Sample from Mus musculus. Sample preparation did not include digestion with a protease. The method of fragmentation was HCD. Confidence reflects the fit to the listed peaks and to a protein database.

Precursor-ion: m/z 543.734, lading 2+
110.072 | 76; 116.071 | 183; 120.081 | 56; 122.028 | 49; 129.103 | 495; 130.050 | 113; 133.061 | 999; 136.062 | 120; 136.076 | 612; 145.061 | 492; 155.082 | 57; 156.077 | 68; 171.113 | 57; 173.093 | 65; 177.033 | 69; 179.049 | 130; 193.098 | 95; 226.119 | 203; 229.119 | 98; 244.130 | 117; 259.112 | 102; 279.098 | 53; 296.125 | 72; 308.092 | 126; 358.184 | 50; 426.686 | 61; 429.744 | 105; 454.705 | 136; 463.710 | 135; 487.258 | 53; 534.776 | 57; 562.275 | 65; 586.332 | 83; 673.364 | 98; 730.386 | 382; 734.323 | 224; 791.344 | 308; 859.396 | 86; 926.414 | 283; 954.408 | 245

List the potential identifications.
GSGRGFGDGYN, 0.99

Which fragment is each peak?
133.061 = y1; 136.076 = imm(Y); 145.061 = b2; 791.344 = b9; 926.414 = a10; 954.408 = b10; 734.323 = b8; 296.125 = y2; 562.275 = b6; 120.081 = imm(F); 279.098 = y2-NH3; 358.184 = b4

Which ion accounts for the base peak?
That peak, m/z 133.061, is y1: the last residue (N), charge 1+.

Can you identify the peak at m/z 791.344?
Ion b9 is the peak at m/z 791.344: the first 9 residues (GSGRGFGDG), charge 1+.

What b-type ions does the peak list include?
b2, b4, b6, b8, b9 and b10.